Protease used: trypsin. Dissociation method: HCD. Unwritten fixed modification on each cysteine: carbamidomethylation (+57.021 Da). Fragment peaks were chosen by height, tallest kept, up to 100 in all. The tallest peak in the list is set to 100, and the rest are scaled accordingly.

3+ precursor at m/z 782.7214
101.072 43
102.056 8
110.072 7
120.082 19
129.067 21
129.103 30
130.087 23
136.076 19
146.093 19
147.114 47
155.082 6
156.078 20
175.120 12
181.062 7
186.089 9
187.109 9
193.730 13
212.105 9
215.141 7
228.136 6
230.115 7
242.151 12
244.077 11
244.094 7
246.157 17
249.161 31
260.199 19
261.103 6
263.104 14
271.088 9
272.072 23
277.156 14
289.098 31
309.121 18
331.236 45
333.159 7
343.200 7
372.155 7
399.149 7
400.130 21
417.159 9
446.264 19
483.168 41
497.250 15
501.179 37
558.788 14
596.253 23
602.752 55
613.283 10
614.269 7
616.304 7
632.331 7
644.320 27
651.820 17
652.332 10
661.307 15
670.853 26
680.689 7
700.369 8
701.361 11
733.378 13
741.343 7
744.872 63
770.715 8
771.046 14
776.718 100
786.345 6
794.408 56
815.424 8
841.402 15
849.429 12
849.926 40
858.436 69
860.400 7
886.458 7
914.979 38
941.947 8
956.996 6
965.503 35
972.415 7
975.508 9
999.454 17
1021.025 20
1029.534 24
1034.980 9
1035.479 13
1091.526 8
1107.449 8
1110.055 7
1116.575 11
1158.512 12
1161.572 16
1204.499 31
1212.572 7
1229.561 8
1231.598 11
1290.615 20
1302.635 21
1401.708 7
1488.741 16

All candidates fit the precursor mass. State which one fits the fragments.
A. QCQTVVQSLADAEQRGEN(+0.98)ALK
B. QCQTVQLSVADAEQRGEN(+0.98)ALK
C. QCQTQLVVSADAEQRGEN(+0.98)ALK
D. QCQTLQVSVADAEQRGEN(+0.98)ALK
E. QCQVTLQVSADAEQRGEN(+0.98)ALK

D (QCQTLQVSVADAEQRGEN(+0.98)ALK). Looking at matched b and y ions, we get 16 for A, 20 for B, 19 for C, 22 for D and 17 for E.

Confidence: high
Peak identities: 101.072: a1, 102.056: immonium E, 129.103: y1-H2O, 130.087: y1-NH3, 147.114: y1, 187.109: internal-VS, 212.105: internal-QT-H2O, 215.141: internal-TL, 228.136: internal-QV, 230.115: internal-QT, 242.151: internal-LQ, 260.199: y2, 261.103: a2, 271.088: b2-H2O, 272.072: b2-NH3, 289.098: b2, 331.236: y3, 343.200: internal-QTL, 399.149: b3-H2O, 400.130: b3-NH3, 417.159: b3, 446.264: y4, 501.179: b4-NH3, 558.788: y10(2+), 613.283: b5-H2O, 614.269: b5-NH3, 616.304: y11(2+), 632.331: y6, 651.820: y12(2+), 701.361: y13(2+), 741.343: b6-H2O, 744.872: y14(2+), 776.718: precursor-H2O(3+), 794.408: y15(2+), 849.429: y16-H2O(2+), 849.926: y16-NH3(2+), 858.436: y16(2+), 914.979: y17(2+), 941.947: b17-H2O(2+), 956.996: y18-NH3(2+), 965.503: y18(2+), 999.454: b18-H2O(2+), 1021.025: y19-NH3(2+), 1029.534: y19(2+), 1034.980: b19-H2O(2+), 1035.479: b19-NH3(2+), 1091.526: b20-H2O(2+), 1116.575: y10, 1212.572: b11-H2O, 1231.598: y11, 1302.635: y12, 1401.708: y13, 1488.741: y14